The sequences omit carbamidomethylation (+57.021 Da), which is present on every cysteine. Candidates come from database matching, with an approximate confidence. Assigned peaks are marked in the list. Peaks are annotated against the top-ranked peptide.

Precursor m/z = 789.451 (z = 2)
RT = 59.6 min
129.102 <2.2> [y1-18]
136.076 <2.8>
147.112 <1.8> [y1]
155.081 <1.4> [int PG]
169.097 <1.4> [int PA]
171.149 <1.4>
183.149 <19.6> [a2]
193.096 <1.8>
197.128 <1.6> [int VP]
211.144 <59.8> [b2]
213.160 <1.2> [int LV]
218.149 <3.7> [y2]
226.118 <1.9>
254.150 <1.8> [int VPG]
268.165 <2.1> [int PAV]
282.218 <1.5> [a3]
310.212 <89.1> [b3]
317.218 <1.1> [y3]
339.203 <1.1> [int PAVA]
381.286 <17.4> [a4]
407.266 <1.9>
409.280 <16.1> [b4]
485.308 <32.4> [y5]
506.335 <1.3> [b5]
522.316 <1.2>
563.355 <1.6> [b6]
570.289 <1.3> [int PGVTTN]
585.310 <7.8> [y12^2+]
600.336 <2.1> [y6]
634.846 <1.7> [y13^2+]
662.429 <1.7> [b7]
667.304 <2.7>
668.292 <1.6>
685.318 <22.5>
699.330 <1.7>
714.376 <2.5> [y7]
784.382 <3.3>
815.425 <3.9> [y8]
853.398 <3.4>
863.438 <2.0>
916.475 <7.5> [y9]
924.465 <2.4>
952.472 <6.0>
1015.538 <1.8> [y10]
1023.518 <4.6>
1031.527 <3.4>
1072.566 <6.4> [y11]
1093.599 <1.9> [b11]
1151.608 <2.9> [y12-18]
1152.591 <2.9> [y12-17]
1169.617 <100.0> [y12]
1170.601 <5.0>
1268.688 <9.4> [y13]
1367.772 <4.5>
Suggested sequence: PLVVPGVTTNDPAVAK, 99%
Mods: none
Molecular formula: C71H120N18O22
Calculated monoisotopic mass: 1576.8825 Da
Intensity explained: 85%
Measured neutral mass: 1576.887 Da
Residues the ladder does not order: P1-L2, P12-A13

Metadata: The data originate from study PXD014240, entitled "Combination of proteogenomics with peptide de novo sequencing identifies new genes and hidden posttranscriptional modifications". Sample species: Sordaria macrospora. Recorded for this sample: strain: R19027 (wild type); genotype: wild type; genome: PRJNA391581; material: mycelium; time: 7 days; medium: BMM liquid medium; method: trypsin digestion, pH 8. The peptides come from proteins digested with trypsin.